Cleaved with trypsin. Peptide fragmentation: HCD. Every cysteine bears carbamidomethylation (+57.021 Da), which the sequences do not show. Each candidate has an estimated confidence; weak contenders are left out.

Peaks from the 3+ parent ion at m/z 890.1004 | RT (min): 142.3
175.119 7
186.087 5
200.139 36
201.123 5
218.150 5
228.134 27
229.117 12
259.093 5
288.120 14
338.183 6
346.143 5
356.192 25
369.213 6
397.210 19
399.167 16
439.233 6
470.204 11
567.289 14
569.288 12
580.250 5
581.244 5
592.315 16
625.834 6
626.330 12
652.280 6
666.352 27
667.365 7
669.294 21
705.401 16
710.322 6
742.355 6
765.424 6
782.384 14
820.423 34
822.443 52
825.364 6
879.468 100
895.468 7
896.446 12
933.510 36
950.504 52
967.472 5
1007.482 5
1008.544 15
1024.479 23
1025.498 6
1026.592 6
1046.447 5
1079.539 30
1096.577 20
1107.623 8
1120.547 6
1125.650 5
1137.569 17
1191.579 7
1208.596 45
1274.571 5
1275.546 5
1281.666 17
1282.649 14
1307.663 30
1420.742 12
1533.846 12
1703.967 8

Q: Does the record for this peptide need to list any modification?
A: No reportable modification.

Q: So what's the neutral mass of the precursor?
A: From (m/z − 1.00728) × 3 we get 2667.279 Da.

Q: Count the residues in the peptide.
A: Length: 23 residues.

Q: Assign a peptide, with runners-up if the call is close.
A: TGEYFAFETLDIGQYIDICTIAK [99%]

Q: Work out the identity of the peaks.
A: 200.139 [y2-18] | 201.123 [y2-17] | 218.150 [y2] | 288.120 [b3] | 580.250 [b5-18] | 592.315 [y5] | 669.294 [b6] | 705.401 [y6] | 820.423 [y7] | 933.510 [y8] | 1046.447 [b9] | 1079.539 [y9-17] | 1096.577 [y9] | 1274.571 [b11] | 1281.666 [y11]

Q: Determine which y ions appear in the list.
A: y2, y5, y6, y7, y8, y9 and y11.

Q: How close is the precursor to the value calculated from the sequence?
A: Compared with the calculated m/z (890.0999), the error amounts to +0.6 ppm.